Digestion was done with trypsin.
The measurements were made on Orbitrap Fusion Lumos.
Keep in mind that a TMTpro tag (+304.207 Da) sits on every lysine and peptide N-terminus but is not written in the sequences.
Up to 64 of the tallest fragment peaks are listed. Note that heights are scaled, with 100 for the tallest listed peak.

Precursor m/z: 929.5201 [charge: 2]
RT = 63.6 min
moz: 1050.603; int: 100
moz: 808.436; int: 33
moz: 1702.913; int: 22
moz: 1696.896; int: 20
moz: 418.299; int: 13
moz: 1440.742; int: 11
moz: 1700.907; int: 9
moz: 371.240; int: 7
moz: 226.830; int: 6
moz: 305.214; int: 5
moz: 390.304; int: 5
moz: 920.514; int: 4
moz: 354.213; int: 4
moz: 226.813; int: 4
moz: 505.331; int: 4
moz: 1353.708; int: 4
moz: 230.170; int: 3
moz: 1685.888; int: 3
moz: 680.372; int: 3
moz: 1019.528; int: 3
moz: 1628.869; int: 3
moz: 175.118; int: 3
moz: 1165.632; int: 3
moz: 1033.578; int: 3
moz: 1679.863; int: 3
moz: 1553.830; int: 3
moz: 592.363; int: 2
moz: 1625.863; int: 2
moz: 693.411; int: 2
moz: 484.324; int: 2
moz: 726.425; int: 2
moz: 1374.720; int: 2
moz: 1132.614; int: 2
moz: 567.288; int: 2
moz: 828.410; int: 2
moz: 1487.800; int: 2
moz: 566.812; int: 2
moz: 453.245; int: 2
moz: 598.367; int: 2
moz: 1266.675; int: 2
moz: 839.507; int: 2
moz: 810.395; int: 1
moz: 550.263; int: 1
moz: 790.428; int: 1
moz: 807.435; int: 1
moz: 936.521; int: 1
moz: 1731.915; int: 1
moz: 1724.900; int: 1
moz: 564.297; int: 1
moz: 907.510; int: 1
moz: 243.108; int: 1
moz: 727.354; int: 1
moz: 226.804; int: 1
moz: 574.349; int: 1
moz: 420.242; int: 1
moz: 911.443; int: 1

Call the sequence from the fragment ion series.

Since the precursor at m/z 929.5201 has charge 2+, its neutral mass is 1857.026 Da.

The y ladder begins at 19.018 (water plus a proton) and is read from the C-terminus:
y1 175.118: +156.100 = R
y3 371.240: +196.122 = possibly P + V (order not shown)
y4 484.324: +113.084 = L/I
y5 598.367: +114.043 = N
y6 726.425: +128.058 = Q
y7 839.507: +113.082 = L/I
y9 1050.603: +211.096 = possibly N + P (order not shown)
y10 1165.632: +115.029 = D
y11 1266.675: +101.043 = T
y12 1353.708: +87.033 = S
y13 1440.742: +87.034 = S
Taking the last y ion from MH+ leaves 417.29 = L/I with the terminal +304.21

b ions read from the N-terminal end; the starting point is a proton (1.007):
b1 418.299: +417.292 = L/I with the terminal +304.21
b2 505.331: +87.032 = S
b3 592.363: +87.032 = S
b4 693.411: +101.048 = T
b5 808.436: +115.025 = D
b7 1019.528: +211.092 = possibly N + P (order not shown)
b8 1132.614: +113.086 = L/I
b10 1374.720: +242.106 = possibly N + Q (order not shown)
b11 1487.800: +113.080 = L/I
(MH+ - H2O) less the final b ion: 352.22 = a gap, left open

Result: LSSTD[211.092 Da]LQNL[196.122 Da]R, incomplete where a mass is shown. Mass does not tell L from I, so L stands for either.

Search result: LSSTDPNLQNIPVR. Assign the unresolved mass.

211.092: PN, 211.096 by calculation
196.122: PV, 196.121 by calculation
Calculated mass 1857.028 Da; observed 1857.026 Da.

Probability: 0.99
Peaks accounted for: 175.118 y1 | 243.108 int QN | 305.214 cleaved tag | 354.213 y3-NH3 | 371.240 y3 | 390.304 a1 | 418.299 b1 | 453.245 int PNLQ | 484.324 y4 | 505.331 b2 | 567.288 int PNLQN | 574.349 b3-H2O | 592.363 b3 | 598.367 y5 | 680.372 int PNLQNI | 693.411 b4 | 726.425 y6 | 790.428 b5-H2O | 808.436 b5 | 839.507 y7 | 920.514 p-H2O²⁺ | 936.521 y8-NH3 | 1019.528 b7 | 1033.578 y9-NH3 | 1050.603 y9 | 1132.614 b8 | 1165.632 y10 | 1266.675 y11 | 1353.708 y12 | 1374.720 b10 | 1440.742 y13 | 1487.800 b11